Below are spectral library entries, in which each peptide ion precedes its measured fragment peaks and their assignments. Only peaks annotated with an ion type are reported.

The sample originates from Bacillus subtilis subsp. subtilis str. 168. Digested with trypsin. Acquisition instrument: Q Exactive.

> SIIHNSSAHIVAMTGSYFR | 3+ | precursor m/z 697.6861
104.053 20 [immonium M]
110.072 927 [immonium H]
120.081 90 [immonium F]
136.077 45 [immonium Y]
143.119 47 [internal VA-CO]
171.113 50 [internal VA]
173.129 312 [a2]
175.120 108 [y1]
183.114 31 [b2-H2O]
185.166 42 [internal IV-CO]
201.124 164 [b2]
213.161 28 [internal IV]
217.133 26 [b4-H2O^2+]
223.156 44 [internal IH-CO]
251.150 68 [internal IH]
252.109 34 [internal HN]
284.197 36 [internal IVA]
322.189 23 [y2]
451.266 28 [b4]
615.835 44 [b12^2+]
629.305 196 [y5]
652.350 26 [b6]
730.352 204 [y6]
792.405 98 [b8-H2O]
810.414 244 [b8]
861.393 263 [y7]
919.476 330 [a9]
932.433 532 [y8]
947.472 1000 [b9]
1031.497 644 [y9]
1032.559 54 [a10]
1060.555 222 [b10]
1144.584 143 [y10]
1159.627 82 [b11]
1777.855 141 [y16]
Probability correct: 99%

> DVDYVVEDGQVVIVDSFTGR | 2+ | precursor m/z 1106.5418
136.076 406 [immonium Y]
175.118 182 [y1]
187.108 316 [a2]
215.103 338 [b2]
330.130 1000 [b3]
378.165 278 [internal VDY]
465.199 279 [a4]
477.235 96 [internal VDYV]
493.194 969 [b4]
567.286 521 [y5]
592.259 561 [b5]
682.321 181 [y6]
781.381 194 [y7]
894.461 587 [y8]
993.537 805 [y9]
1092.594 298 [y10]
1277.675 688 [y12]
1392.696 523 [y13]
1521.766 191 [y14]
1620.812 574 [y15]
Probability correct: 99%